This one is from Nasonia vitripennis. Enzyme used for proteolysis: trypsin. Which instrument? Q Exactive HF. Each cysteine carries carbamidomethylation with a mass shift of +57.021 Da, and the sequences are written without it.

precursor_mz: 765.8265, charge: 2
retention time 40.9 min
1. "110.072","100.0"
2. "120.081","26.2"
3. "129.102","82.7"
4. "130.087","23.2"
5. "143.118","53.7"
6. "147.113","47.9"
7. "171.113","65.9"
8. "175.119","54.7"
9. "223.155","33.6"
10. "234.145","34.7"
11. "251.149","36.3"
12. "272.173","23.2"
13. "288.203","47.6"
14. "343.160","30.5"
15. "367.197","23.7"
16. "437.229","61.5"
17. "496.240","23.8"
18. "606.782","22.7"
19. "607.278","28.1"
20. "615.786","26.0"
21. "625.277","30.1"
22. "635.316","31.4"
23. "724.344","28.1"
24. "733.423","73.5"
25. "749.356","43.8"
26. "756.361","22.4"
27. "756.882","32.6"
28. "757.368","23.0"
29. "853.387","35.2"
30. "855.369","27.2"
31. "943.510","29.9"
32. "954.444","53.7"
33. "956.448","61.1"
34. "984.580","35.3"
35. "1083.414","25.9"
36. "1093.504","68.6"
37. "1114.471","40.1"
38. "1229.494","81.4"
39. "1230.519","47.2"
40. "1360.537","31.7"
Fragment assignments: y1-H2O+ at 129.102 | y1-NH3+ at 130.087 | a2+ at 143.118 | y1+ at 147.113 | b2+ at 171.113 | y3+ at 367.197 | y4+ at 496.240 | y5-H2O+ at 607.278 | y5+ at 625.277 | y6+ at 724.344 | y7+ at 853.387 | y8+ at 954.444 | y9+ at 1114.471 | y10+ at 1229.494 | y11+ at 1360.537
Top hit: VAMDCTEVEEGYK
P(correct): 99%
Mods: only the fixed ones
Formula: C63H99N15O25S2
Monoisotopic mass: 1529.6378 Da
Precursor mass error: +0.4 ppm
Cleavages seen: 10 of 12
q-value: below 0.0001